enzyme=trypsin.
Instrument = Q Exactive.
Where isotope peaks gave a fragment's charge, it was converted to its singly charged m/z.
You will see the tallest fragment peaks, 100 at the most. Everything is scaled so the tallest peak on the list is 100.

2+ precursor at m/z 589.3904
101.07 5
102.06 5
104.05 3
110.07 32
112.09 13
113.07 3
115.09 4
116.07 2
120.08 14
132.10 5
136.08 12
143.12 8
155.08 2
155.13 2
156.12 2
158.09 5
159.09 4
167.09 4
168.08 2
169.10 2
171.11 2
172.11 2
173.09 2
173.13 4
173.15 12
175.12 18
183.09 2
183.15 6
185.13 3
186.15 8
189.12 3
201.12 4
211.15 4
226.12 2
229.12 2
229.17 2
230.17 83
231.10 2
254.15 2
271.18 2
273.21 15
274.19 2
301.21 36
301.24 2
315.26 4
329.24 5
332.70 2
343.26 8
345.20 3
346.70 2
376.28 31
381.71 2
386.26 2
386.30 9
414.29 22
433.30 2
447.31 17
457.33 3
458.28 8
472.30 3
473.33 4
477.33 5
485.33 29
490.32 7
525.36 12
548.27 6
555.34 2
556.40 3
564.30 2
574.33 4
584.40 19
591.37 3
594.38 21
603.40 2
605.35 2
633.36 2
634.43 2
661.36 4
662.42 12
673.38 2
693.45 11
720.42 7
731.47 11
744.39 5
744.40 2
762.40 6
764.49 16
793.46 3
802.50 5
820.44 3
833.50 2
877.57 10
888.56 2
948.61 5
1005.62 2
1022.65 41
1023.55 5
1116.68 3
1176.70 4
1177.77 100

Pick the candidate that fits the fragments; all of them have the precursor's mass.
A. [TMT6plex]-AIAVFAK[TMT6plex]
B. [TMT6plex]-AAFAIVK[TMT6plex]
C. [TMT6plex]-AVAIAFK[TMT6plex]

Result: A, [TMT6plex]-AIAVFAK[TMT6plex]. Totals of matched b and y ions: 12 for A, 4 for B and 6 for C.

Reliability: good, 95%
What each peak is:
376.28  y1
447.31  y2
594.38  y3
693.45  y4
764.49  y5
877.57  y6
301.21  b1
414.29  b2
485.33  b3
584.40  b4
731.47  b5
802.50  b6
273.21  a1
386.30  a2
457.33  a3
556.40  a4
1177.77  prec
120.08  immonium F
230.17  whole tag